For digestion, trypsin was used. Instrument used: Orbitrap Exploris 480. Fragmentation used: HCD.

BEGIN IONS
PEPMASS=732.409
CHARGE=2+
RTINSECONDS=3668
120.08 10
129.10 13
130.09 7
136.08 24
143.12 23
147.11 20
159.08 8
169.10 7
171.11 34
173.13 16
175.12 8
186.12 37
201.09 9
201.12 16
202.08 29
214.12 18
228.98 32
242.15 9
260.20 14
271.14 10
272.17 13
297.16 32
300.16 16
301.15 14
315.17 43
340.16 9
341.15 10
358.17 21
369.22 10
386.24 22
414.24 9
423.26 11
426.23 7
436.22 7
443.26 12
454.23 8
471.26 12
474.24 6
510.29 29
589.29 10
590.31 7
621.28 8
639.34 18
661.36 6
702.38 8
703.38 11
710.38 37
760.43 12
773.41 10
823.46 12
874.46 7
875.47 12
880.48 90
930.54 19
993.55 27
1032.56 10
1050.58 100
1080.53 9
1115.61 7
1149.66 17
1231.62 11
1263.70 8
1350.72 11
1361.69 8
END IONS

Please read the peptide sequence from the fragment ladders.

From precursor m/z 732.409 and charge 2+, the neutral mass comes to 1462.803 Da.

y series, read from the C-terminus, starting from water plus a proton (19.018):
y1 147.11: +128.09 = K
y2 260.20: +113.09 = L/I
y3 423.26: +163.06 = Y
y4 510.29: +87.03 = S
y5 639.34: +129.05 = E
y6 710.38: +71.04 = A
y7 823.46: +113.08 = L/I
y8 880.48: +57.02 = G
y10 1050.58: +170.10 = tentatively A + V, or G + L/I, order unknown
y11 1149.66: +99.08 = V
y12 1263.70: +114.04 = N
y13 1350.72: +87.02 = S
Delta mass, final y ion to intact peptide (MH+): 113.09 = L/I

The b series goes from the N-terminus, and its starting value is a proton (1.007):
b2 201.12: +200.11 = tentatively L/I + S, or T + V, order unknown
b3 315.17: +114.05 = N
b4 414.24: +99.07 = V
b5 471.26: +57.02 = G

Between the cleavages of b 471.26 and y 880.48, by the precursor mass: 113.08 = L/I

ISNVGIGIAESYLK, calculated mass 1462.803 Da, is the peptide that was matched. Caveat: nothing in these steps tells L from I.

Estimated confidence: 99%
Fragment annotation: y1-H2O = 129.10; y1-NH3 = 130.09; imm. Y = 136.08; y1 = 147.11; a2 = 173.13; NV-CO internal = 186.12; AE internal = 201.09; b2 = 201.12; SN internal = 202.08; NV internal = 214.12; GIA internal = 242.15; y2 = 260.20; NVG internal = 271.14; b3-H2O = 297.16; b3 = 315.17; SNVG internal = 358.17; a4 = 386.24; b4 = 414.24; y3 = 423.26; a5 = 443.26; b5-NH3 = 454.23; b5 = 471.26; y4 = 510.29; y5 = 639.34; y6 = 710.38; y7 = 823.46; y8 = 880.48; y10-H2O = 1032.56; y10 = 1050.58; y11 = 1149.66; y12 = 1263.70; y13 = 1350.72
Likely interfering peptide: IGEILGLHEDQLTALSTPER/3 at m/z 731.39, with b2 = 171.11; y1 = 175.12; b3 = 300.16; y5 = 589.29; y6 = 702.38; y8 = 874.46; y10 = 1115.61